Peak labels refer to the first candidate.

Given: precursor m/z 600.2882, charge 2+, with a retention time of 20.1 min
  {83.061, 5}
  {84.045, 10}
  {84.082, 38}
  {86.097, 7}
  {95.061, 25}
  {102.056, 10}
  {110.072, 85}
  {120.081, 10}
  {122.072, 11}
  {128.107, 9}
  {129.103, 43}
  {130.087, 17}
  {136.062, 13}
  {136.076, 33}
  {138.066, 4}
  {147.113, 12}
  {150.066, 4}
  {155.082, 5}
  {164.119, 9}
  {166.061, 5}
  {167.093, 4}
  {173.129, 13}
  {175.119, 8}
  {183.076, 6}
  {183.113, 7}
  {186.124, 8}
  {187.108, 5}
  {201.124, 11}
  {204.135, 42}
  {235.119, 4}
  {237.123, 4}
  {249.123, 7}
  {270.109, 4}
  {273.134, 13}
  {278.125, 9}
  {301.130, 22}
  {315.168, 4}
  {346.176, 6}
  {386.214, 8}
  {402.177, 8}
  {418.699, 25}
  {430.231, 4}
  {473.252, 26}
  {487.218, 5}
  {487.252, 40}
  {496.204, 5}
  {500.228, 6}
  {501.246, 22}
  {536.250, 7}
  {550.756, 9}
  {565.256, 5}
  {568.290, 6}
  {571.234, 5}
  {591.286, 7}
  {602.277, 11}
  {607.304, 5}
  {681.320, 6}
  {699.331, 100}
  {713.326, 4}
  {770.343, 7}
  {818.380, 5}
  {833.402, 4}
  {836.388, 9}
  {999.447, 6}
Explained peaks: 84.045 = immonium E-18, 84.082 = immonium K-17, 102.056 = immonium E, 110.072 = immonium H, 129.103 = y1-18, 130.087 = y1-17, 136.076 = immonium Y, 147.113 = y1, 155.082 = int GP, 173.129 = a2, 183.113 = b2-18, 186.124 = y2-18, 187.108 = y2-17, 201.124 = b2, 204.135 = y2, 235.119 = int HP, 270.109 = int PDG, 273.134 = int YH-28, 301.130 = int YH, 315.168 = y3-18, 346.176 = b3-18, 402.177 = int TYH, 418.699 = y8^2, 430.231 = y4, 473.252 = a4, 487.252 = y5, 496.204 = int PDGPE, 500.228 = y9^2, 501.246 = b4, 550.756 = y10^2, 591.286 = precursor-18^2, 602.277 = y6, 681.320 = y7-18, 699.331 = y7, 713.326 = b6, 770.343 = b7, 818.380 = y8-18, 836.388 = y8, 999.447 = y9
Proposed peptide: VTYHPDGPEGK - 99%
PTMs: none
Molecular formula: C53H78N14O18
Monoisotopic mass: 1198.5619 Da
Mass error: -0.0 ppm
Bonds covered: 9 of 10
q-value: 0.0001
Protein match: Lysine--tRNA ligase (KARS1, A0A671XKX2)
Precursor neutral mass: 1198.562 Da
Stretches of unproven order: P8-E9

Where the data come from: Species sampled: Sparus aurata. The sample: material: liver; trial: net handling; time: 45 days. The proteins underwent trypsin digestion. Instrument for these spectra: Q Exactive.